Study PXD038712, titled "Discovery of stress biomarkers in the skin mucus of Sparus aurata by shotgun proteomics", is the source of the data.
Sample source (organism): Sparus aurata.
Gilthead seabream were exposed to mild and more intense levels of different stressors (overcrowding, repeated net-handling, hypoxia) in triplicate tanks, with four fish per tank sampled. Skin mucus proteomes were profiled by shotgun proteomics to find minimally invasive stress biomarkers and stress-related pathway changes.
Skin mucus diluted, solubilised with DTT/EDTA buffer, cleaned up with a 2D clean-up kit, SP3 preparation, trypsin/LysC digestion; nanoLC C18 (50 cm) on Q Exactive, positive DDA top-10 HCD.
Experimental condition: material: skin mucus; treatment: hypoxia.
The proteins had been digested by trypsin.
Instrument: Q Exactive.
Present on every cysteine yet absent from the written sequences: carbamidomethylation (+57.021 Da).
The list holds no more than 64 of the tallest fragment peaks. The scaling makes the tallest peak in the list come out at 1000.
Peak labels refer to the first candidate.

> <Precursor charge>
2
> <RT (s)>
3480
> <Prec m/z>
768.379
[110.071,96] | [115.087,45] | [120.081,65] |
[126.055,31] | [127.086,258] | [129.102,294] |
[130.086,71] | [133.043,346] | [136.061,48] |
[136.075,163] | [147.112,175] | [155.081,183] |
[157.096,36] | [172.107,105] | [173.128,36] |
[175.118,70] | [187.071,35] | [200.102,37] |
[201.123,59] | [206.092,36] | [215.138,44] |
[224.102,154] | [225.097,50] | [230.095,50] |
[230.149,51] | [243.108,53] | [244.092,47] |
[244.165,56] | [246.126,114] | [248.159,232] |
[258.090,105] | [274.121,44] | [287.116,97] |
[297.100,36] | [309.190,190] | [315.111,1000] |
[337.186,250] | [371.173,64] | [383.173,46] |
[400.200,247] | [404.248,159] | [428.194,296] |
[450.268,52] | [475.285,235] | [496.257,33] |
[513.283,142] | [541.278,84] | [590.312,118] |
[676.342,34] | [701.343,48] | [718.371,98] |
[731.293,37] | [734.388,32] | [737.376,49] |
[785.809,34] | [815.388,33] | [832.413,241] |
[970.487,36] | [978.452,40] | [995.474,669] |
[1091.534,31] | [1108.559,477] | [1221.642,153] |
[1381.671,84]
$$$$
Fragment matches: a2 127.086, y1-H2O 129.102, y1-NH3 130.086, imm(C(cam)) 133.043, imm(Y) 136.075, y1 147.112, b2 155.081, int. GV 157.096, int. VT-CO 173.128, int. DA 187.071, int. VT 201.123, int. PC-CO 230.095, y2-H2O 230.149, int. NQ 243.108, int. QD 244.092, int. CI-CO 246.126, y2 248.159, int. PC 258.090, int. CI 274.121, a3 287.116, b3-H2O 297.100, b3 315.111, int. PCI 371.173, a4 400.200, y4 404.248, b4 428.194, y5 475.285, a5 513.283, b5 541.278, y6 590.312, y7-NH3 701.343, y7 718.371, y8-NH3 815.388, y8 832.413, y9-NH3 978.452, y9 995.474, y10-NH3 1091.534, y10 1108.559, y11 1221.642, y12 1381.671
Proposed sequence: GPCIIYNQDAGVTK, 0.99
Theoretical neutral mass: 1534.7450 Da; Matched intensity: 80%; Bonds covered: 11 of 13; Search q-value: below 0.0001; Taxon: Sparus aurata; Neutral mass: 1534.743 Da; Stretches of unproven order: G1-P2, G11-V12